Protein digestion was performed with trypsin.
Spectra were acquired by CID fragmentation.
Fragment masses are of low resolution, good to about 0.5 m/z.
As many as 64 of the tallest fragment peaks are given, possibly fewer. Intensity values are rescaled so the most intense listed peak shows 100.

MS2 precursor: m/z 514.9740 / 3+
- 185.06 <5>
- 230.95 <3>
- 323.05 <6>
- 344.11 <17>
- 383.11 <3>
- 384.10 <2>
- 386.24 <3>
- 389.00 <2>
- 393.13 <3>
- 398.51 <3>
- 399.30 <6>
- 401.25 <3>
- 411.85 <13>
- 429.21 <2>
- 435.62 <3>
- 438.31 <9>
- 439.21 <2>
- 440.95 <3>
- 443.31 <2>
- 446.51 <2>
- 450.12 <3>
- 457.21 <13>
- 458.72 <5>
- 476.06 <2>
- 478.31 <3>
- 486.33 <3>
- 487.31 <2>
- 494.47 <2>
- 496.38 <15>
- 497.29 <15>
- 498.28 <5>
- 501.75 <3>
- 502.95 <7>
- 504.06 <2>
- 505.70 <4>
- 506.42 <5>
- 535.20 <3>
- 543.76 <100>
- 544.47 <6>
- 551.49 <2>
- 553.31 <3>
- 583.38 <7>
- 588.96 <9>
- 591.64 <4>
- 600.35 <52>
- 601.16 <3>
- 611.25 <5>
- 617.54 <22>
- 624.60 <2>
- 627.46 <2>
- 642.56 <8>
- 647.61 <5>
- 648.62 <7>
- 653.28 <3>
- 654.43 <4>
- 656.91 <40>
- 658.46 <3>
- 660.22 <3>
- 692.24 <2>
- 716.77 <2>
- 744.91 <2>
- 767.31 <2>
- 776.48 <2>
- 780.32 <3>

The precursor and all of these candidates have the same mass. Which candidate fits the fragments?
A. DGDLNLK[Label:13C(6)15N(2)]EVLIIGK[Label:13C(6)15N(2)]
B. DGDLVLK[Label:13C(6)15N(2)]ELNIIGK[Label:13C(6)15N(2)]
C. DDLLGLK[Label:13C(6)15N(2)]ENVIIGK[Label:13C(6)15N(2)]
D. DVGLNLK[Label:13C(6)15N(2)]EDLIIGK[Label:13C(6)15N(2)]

Candidate C: DDLLGLK[Label:13C(6)15N(2)]ENVIIGK[Label:13C(6)15N(2)].

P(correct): 0.99
Interpreted peaks: 230.95 b2, 344.11 b3, 438.31 y4, 457.21 b4, 496.38 b5-H2O, 543.76 y10++, 600.35 y11++, 627.46 b6, 656.91 y12++